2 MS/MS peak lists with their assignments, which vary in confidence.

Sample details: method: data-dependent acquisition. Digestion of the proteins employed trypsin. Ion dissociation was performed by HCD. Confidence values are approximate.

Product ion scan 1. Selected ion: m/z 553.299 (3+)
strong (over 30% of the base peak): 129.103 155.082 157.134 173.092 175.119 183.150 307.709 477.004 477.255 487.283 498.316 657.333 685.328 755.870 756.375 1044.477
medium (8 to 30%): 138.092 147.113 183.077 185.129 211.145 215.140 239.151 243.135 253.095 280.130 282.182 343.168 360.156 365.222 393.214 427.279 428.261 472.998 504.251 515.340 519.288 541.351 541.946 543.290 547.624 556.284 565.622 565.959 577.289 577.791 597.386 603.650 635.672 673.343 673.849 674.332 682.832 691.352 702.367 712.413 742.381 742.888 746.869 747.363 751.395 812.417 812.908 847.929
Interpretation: [+57.0215]-VRENEPFDVALRR [40%] / VRE[+57.0215]NEPFDVALRR [25%]
Fragment matches for the first candidate: {"175.119": "y1", "515.340": "y4", "307.709": "y5(2+)", "365.222": "y6(2+)", "487.283": "y8(2+)", "673.343": "y11(2+)", "751.395": "y12(2+)", "556.284": "b4", "685.328": "b5", "343.168": "b5(2+)", "1044.477": "b8", "742.381": "b12(2+)", "427.279": "y3-NH3", "498.316": "y4-NH3", "597.386": "y5-NH3", "712.413": "y6-NH3", "543.290": "y9-NH3(2+)", "742.888": "y12-NH3(2+)", "129.103": "a1", "657.333": "a5", "547.624": "prec-NH3(3+)", "157.134": "AL-CO internal", "185.129": "AL internal", "360.156": "PFD internal", "673.849": "y11(2+) iso1"}

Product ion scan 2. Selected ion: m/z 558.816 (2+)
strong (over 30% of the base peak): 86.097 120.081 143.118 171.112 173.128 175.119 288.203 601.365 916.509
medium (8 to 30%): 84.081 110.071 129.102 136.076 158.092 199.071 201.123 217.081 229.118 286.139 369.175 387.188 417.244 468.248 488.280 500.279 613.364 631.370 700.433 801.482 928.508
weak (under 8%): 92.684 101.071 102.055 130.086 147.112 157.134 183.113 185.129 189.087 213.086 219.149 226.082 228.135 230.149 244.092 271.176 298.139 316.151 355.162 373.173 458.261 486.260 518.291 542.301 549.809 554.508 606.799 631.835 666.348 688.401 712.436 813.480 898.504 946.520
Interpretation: GIDTVLTELR [75%]
Fragment matches: {"175.119": "y1", "288.203": "y2", "417.244": "y3", "518.291": "y4", "631.370": "y5", "946.520": "y8", "171.112": "b2", "286.139": "b3", "387.188": "b4", "486.260": "b5", "158.092": "y1-NH3", "271.176": "y2-NH3", "500.279": "y4-H2O", "613.364": "y5-H2O", "712.436": "y6-H2O", "813.480": "y7-H2O", "928.508": "y8-H2O", "369.175": "b4-H2O", "468.248": "b5-H2O", "143.118": "a2", "458.261": "a5", "549.809": "prec-H2O(2+)", "173.128": "TV-CO internal", "183.113": "TV-H2O internal", "189.087": "DT-CO internal", "199.071": "DT-H2O internal", "201.123": "TV internal", "217.081": "DT internal", "229.118": "ID internal", "298.139": "DTV-H2O internal", "316.151": "DTV internal", "86.097": "imm L/I", "102.055": "imm E"}